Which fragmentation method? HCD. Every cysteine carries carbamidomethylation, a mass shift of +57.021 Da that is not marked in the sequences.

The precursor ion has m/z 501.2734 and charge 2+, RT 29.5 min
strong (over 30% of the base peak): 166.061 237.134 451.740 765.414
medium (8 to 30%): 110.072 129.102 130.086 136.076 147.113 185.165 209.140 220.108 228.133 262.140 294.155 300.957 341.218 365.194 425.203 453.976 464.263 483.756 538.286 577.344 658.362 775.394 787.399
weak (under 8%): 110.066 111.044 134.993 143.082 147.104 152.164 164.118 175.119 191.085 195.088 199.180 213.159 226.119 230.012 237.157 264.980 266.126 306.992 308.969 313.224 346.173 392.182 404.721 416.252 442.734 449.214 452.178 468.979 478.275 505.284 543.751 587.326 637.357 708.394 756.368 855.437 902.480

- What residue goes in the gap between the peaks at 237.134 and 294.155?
  Delta = 57.021; match: glycine (G) (residue mass 57.021).

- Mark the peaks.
  147.113 y1 +K
262.140 y2 +D
425.203 y3 +Y
538.286 y4 +L
637.357 y5 +V
708.394 y6 +A
765.414 y7 +G
902.480 y8 +H
451.740 y8++
237.134 b2 +VH
294.155 b3 +G
365.194 b4 +A
464.263 b5 +V
577.344 b6 +L
855.437 b8 +YD
129.102 y1-H2O
130.086 y1-NH3
442.734 y8-H2O++
209.140 a2
185.165 int VL-CO
195.088 int HG
213.159 int VL
228.133 int GAV
266.126 int HGA
341.218 int GAVL
392.182 int LYD
110.072 imm. H
136.076 imm. Y

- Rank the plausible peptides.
  VHGAVLYDK
ID confidence: 99%

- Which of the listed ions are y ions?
  y1, y2, y3, y4, y5, y6, y7 and y8.

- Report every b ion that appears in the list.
  b2, b3, b4, b5, b6 and b8.

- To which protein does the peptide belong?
  Interferon-stimulated gene 20 kDa protein (ISG20, Q96AZ6), residues 33 to 41.

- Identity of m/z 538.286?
  The signal at m/z 538.286 is annotated y4: the last 4 residues (LYDK), charge 1+.